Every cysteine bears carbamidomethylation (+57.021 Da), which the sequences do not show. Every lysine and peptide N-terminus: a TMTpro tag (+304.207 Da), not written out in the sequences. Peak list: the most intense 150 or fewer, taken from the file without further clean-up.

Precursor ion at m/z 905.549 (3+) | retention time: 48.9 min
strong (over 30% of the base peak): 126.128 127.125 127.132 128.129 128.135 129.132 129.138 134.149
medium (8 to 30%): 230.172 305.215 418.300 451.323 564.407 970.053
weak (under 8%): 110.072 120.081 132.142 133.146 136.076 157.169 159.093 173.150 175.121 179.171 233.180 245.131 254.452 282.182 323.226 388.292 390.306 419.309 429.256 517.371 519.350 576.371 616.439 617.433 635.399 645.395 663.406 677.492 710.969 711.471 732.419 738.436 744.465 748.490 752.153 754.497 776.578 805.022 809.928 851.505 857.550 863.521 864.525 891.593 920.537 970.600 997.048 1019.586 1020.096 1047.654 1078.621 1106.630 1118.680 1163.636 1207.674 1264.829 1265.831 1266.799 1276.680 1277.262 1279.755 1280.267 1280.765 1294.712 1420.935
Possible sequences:
1) LTGSLSGWTSPKDVILK (99%)
Mods: only the fixed ones
Theoretical neutral mass: 2713.6200 Da
Matched intensity: 87%
Cleavages seen: 14 of 16
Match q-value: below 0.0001
Protein match: Aconitate hydratase, mitochondrial (Aco2, Q99KI0)
Residues: 234-250
Observed mass: 2713.625 Da
Labelled peaks: 129.13 = reporter ion, 134.15 = reporter ion, 127.13 = reporter ion, 127.13 = reporter ion, 129.14 = reporter ion, 128.13 = reporter ion, 128.14 = reporter ion, 126.13 = reporter ion, 451.32 = y1, 418.30 = b1, 305.22 = tag ion, 564.41 = y2, 970.05 = b13^2, 920.54 = b7, 663.41 = b4, 710.97 = y7^2, 133.15 = reporter ion, 863.52 = b6, 390.31 = a1, 1019.59 = b14^2, 519.35 = b2, 677.49 = y3, 159.09 = immonium W, 1207.67 = b9, 645.40 = b4-H2O, 1420.94 = y7, 1106.63 = b8, 891.59 = y5, 1276.68 = b10-H2O, 805.02 = y9^2, 1294.71 = b10, 754.50 = y8^2, 576.37 = b3, 864.53 = b6+i, 711.47 = y7^2+i, 744.47 = internal-PKDV, 857.55 = internal-PKDVI, 1020.10 = b14^2+i, 132.14 = reporter ion

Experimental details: Sample from Mus musculus. Chronic restraint stress was used to model depression in mice, and proteins of the medial prefrontal cortex were compared between stressed and control mice by TMT-labelled quantitative proteomics. Differential proteins were analysed for functional enrichment, pointing to synaptic function, autophagy and Wnt2b/beta-catenin signalling. Experimental condition: material: medial prefrontal cortex. Protease for the digest: trypsin. The data come from Orbitrap Fusion Lumos.